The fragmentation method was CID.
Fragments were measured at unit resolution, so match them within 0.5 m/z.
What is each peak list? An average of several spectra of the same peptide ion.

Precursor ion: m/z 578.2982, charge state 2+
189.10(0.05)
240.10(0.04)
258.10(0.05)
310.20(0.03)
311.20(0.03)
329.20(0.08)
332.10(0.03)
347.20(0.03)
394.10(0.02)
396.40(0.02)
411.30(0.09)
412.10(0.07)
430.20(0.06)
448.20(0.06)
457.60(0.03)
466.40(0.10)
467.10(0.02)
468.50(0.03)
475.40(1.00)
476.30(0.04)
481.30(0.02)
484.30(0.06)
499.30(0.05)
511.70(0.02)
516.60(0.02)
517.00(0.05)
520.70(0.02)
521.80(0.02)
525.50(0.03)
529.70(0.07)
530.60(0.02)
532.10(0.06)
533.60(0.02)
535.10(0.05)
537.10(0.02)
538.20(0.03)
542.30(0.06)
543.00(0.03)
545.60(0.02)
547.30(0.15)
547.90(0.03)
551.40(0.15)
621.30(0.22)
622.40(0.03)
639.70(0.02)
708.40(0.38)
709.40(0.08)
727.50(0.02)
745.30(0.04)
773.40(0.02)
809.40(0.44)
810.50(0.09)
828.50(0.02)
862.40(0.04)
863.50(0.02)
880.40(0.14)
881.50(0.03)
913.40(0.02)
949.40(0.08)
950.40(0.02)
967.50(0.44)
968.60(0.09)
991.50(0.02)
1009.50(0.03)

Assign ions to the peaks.
310.20 is y2; 411.30 is y3; 621.30 is y5; 708.40 is y6; 809.40 is y7; 880.40 is y8; 967.50 is y9; 189.10 is b2; 347.20 is b4; 448.20 is b5; 745.30 is b8; 1009.50 is b10; 862.40 is y8-H2O; 949.40 is y9-H2O; 475.40 is y9-H2O++; 258.10 is b3-H2O; 329.20 is b4-H2O; 430.20 is b5-H2O; 828.50 is b9-H2O; 991.50 is b10-H2O; 622.40 is y5 iso1; 709.40 is y6 iso1; 810.50 is y7 iso1; 881.50 is y8 iso1; 968.60 is y9 iso1

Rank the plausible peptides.
STSATSPITYK
Conf.: confident

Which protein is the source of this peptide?
Probable acetolactate synthase small subunit (SPBC14C8.04, O60086), residues 18 to 28.

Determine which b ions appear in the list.
b2, b4, b5, b8 and b10.